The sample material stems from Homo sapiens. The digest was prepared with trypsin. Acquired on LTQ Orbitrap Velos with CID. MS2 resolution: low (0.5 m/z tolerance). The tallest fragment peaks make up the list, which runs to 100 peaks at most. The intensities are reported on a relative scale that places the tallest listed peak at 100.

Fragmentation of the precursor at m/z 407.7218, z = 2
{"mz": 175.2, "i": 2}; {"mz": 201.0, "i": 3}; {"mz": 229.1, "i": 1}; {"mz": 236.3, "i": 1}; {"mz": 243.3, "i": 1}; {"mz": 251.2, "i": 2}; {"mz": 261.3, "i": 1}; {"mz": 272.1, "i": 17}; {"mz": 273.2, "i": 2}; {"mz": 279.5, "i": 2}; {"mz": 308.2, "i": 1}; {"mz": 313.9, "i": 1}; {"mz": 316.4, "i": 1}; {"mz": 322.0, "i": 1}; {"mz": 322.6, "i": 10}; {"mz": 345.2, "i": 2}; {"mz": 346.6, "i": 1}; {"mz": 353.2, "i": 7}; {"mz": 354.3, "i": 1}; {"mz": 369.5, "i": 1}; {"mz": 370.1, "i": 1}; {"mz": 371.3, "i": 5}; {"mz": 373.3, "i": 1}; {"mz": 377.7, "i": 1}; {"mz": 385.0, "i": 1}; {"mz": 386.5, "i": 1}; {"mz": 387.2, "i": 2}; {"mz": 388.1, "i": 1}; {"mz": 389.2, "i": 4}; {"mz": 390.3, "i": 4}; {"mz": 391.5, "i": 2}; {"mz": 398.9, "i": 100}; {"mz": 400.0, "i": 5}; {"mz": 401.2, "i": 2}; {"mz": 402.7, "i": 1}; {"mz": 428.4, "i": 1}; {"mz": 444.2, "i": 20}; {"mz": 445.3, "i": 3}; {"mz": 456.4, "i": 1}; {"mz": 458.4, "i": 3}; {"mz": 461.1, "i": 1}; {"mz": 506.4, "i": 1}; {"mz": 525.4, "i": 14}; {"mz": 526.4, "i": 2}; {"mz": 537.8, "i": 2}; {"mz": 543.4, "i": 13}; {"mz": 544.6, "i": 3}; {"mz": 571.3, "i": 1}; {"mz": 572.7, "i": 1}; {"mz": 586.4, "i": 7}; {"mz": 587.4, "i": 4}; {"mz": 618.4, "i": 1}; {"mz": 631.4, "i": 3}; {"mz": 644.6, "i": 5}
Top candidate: GLTVGDPR 0.99
Modified residues: none
Chemical formula: C34H59N11O12
Precursor error: -6.6 ppm
Bond coverage: 2 of 7
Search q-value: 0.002
Protein match: Ribonucleases P/MRP protein subunit POP1 (POP1, Q99575)
Protein's organism: Homo sapiens
Neutral mass: 813.429 Da
Labelled peaks: {"y2+ or b3+": 272.1, "y6++": 322.6, "b4-H2O+": 353.2, "b4-H2O+ isotope": 354.3, "b4+": 371.3, "p-H2O++": 398.9, "y4+": 444.2, "y4+ isotope": 445.3, "b6-H2O+ or y5-H2O+": 525.4, "y5+ or b6+": 543.4, "y6+": 644.6}